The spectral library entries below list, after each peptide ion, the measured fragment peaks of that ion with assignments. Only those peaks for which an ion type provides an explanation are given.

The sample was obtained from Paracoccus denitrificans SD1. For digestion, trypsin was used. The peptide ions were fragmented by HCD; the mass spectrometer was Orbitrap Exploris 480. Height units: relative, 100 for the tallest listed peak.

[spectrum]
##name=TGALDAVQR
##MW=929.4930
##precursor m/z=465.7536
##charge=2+
      m/e Abund (%) annotation
    72.08      7.41 immonium V
    74.06     39.23        a1
    84.05      5.12 immonium Q-NH3
    86.10     41.14 immonium L/I
   101.07      3.78 immonium Q
   129.07      3.08 internal-GA
   131.08     21.92        a2
   157.13     18.55 internal-AL-CO
   159.08    100.00        b2
   175.12     18.63        y1
   185.13      9.02 internal-AL
   212.10      5.44    b3-H2O
   229.12      4.96 internal-LD
   230.11     80.13        b3
   242.15      3.97 internal-GAL
   286.15      5.67    y2-NH3
   300.16      2.62 internal-ALD
   303.18     10.26        y2
   315.20      5.77        a4
   343.20      2.52        b4
   351.20      3.69      y6++
   402.25     11.34        y3
   440.21      2.62    b5-H2O
   473.28     39.60        y4
   588.31     84.52        y5
   701.39     47.27        y6
   772.43     21.85        y7
   829.45     16.67        y8
Estimated probability: 0.99

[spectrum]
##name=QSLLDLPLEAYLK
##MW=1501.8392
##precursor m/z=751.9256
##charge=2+
      m/e Abund (%) annotation
   129.10     19.45    y1-H2O
   136.08     30.22 immonium Y
   147.11     19.18        y1
   188.10     11.04        a2
   198.09     26.10    b2-H2O
   201.12     16.13 internal-SL
   216.10     31.15        b2
   229.12     10.17 internal-LD
   260.20     12.66        y2
   311.17     29.88    b3-H2O
   312.16     11.51    b3-NH3
   329.18     32.32        b3
   340.19     12.05 internal-PLE
   342.20     14.54 internal-LLD
   411.22     15.08 internal-PLEA
   423.26     13.27        y3
   425.24     20.30    b4-NH3
   494.30     15.66        y4
   540.27     16.44    b5-NH3
   574.28     12.51 internal-PLEAY
   652.37     13.06    b6-H2O
   687.37     14.07 internal-PLEAYL
   742.92     38.50 prec-H2O++
   833.48    100.00        y7
   946.56     32.52        y8
  1061.59     51.76        y9
  1174.67     36.11       y10
  1287.76     16.91       y11
Estimated probability: 0.99

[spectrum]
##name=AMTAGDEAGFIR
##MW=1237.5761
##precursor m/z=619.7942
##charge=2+
      m/e Abund (%) annotation
    86.10     17.49 immonium L/I
   104.05     12.60 immonium M
   145.10     31.71 internal-TA-CO
   155.08      9.92 internal-TA-H2O
   173.09     25.37 internal-TA
   175.09     87.01        a2
   175.12     27.66        y1
   203.08     48.34        b2
   286.12     29.74    b3-H2O
   304.13     18.85        b3
   357.16     12.98    b4-H2O
   492.29     17.30        y4
   509.75     10.25 y10-H2O++
   563.33     27.88        y5
   575.27     11.78 y11-H2O++
   692.37     33.54        y6
   807.40     23.62        y7
   864.42    100.00        y8
   935.45     53.47        y9
  1036.50     69.14       y10
Estimated probability: 0.99

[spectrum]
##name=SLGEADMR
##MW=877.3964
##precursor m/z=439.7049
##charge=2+
      m/e Abund (%) annotation
    86.10     24.46 immonium L/I
   102.06      1.57 immonium E
   104.05      1.29 immonium M
   158.09      1.60    y1-NH3
   159.08      1.34 internal-GE-CO
   171.11      1.17 internal-LG
   173.13    100.00        a2
   175.12      6.38        y1
   187.07      3.00 internal-GE
   201.12     17.76        b2
   258.14      2.59        b3
   289.13      1.70    y2-NH3
   306.16     28.76        y2
   421.19      1.91        y3
   492.22      7.39        y4
   621.27      3.62        y5
   661.26      1.78    y6-NH3
   678.29     49.32        y6
Estimated probability: 0.99